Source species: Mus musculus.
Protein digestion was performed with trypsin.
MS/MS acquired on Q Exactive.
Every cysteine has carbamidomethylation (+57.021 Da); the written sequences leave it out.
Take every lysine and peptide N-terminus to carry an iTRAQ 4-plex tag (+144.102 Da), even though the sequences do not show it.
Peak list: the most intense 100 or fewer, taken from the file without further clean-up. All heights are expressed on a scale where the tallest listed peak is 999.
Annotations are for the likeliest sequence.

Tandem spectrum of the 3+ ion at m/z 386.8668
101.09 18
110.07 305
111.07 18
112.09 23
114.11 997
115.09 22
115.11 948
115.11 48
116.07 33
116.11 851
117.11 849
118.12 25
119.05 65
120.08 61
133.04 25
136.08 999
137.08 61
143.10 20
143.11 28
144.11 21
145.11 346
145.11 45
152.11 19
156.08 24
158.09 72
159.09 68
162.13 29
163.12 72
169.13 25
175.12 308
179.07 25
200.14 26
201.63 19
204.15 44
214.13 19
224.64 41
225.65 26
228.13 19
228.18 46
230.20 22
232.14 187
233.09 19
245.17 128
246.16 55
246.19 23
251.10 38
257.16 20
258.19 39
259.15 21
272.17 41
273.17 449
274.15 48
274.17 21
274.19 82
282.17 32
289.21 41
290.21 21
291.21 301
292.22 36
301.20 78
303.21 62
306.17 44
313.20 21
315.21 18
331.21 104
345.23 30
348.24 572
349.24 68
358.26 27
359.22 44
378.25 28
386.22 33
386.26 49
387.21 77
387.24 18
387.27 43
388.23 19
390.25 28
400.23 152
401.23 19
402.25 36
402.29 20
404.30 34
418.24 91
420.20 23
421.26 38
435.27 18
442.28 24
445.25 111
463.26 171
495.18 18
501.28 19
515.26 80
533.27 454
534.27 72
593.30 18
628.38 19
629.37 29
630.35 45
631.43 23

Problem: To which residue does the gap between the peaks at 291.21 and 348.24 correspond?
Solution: The gap equals 57.03 and corresponds to glycine (G), which has a residue mass of 57.02.

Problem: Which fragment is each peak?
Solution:
m/z 291.21: y_1
m/z 348.24: y_2
m/z 463.26: y_3
m/z 232.14: b_1
m/z 331.21: b_2
m/z 418.24: b_3
m/z 533.27: b_4
m/z 274.19: y_1-NH3
m/z 445.25: y_3-H2O
m/z 313.20: b_2-H2O
m/z 400.23: b_3-H2O
m/z 515.26: b_4-H2O
m/z 204.15: a_1
m/z 303.21: a_2
m/z 390.25: a_3
m/z 136.08: immonium Y
m/z 145.11: whole tag
m/z 114.11: reporter
m/z 115.11: reporter
m/z 115.11: reporter
m/z 116.11: reporter
m/z 117.11: reporter
m/z 118.12: reporter+i
m/z 137.08: immonium Y+i
m/z 292.22: y_1+i
m/z 349.24: y_2+i
m/z 401.23: b_3-H2O+i
m/z 534.27: b_4+i

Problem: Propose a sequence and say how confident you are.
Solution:
1. SVSDYDGK (0.99)